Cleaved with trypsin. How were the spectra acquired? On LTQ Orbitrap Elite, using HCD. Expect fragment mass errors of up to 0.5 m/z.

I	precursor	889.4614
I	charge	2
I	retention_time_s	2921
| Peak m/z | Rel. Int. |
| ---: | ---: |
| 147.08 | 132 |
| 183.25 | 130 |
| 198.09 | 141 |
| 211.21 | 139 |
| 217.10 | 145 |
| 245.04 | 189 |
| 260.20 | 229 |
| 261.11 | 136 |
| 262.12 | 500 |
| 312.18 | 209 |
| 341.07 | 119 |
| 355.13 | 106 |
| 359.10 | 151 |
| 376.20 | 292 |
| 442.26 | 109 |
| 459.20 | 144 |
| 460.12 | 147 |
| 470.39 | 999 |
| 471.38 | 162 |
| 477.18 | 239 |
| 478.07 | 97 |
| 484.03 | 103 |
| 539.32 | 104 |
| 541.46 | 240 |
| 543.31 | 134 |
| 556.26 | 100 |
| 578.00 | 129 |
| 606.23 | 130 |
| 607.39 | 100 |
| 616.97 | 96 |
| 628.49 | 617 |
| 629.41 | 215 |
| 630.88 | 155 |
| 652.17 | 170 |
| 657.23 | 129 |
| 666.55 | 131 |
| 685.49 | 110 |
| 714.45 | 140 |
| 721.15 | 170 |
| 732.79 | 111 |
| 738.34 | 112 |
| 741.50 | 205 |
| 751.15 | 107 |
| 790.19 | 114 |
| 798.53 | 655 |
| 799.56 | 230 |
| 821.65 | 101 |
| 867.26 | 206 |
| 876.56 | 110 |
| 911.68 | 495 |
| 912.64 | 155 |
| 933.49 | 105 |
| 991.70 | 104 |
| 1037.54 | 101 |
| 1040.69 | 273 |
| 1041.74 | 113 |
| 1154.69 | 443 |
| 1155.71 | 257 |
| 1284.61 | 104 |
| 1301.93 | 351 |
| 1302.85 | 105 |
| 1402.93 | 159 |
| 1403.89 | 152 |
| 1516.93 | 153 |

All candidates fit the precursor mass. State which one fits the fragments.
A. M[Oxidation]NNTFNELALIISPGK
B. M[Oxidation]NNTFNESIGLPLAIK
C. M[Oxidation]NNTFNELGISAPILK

Candidate C: M[Oxidation]NNTFNELGISAPILK. Matched b and y ions stand at 14 for A, 15 for B and 20 for C.

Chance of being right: 0.99
Ion assignments: y1 = 147.08 | b2-NH3 = 245.04 | y2 = 260.20 | b2 = 262.12 | b3-NH3 = 359.10 | b3 = 376.20 | b4-H2O = 459.20 | b4-NH3 = 460.12 | y4 = 470.39 | y4 isotope = 471.38 | b4 = 477.18 | b4 isotope = 478.07 | y5 = 541.46 | y11(2+) = 578.00 | b5-H2O = 606.23 | y6 = 628.49 | y6 isotope = 629.41 | b6 = 738.34 | y7 = 741.50 | y8 = 798.53 | y8 isotope = 799.56 | b7 = 867.26 | y9 = 911.68 | y9 isotope = 912.64 | b9 = 1037.54 | y10 = 1040.69 | y10 isotope = 1041.74 | y11 = 1154.69 | y11 isotope = 1155.71 | y12 = 1301.93 | y12 isotope = 1302.85 | y13 = 1402.93 | y13 isotope = 1403.89 | y14 = 1516.93